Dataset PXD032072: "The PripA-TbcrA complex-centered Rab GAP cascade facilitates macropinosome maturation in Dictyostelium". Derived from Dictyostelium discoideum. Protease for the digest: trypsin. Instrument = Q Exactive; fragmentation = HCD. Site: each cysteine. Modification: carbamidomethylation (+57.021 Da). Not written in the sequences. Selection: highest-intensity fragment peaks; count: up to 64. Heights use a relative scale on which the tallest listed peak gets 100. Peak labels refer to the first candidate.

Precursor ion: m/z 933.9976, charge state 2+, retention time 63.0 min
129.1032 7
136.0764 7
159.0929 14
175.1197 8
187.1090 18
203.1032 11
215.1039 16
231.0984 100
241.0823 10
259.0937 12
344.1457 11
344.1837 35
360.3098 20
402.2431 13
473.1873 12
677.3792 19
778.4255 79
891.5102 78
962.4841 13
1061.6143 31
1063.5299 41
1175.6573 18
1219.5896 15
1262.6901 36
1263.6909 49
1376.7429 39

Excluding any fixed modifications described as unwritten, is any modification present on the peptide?
Nope.

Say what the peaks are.
175.12 -> y_1; 402.24 -> y_3; 677.38 -> y_5; 778.43 -> y_6; 891.51 -> y_7; 1061.61 -> y_9; 1175.66 -> y_10; 1262.69 -> y_11; 1376.74 -> y_12; 231.10 -> b_2; 344.18 -> b_3; 203.10 -> a_2; 1263.69 -> y_11 isotope

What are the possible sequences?
TELFNSNGLITQFQVR, firm, 99%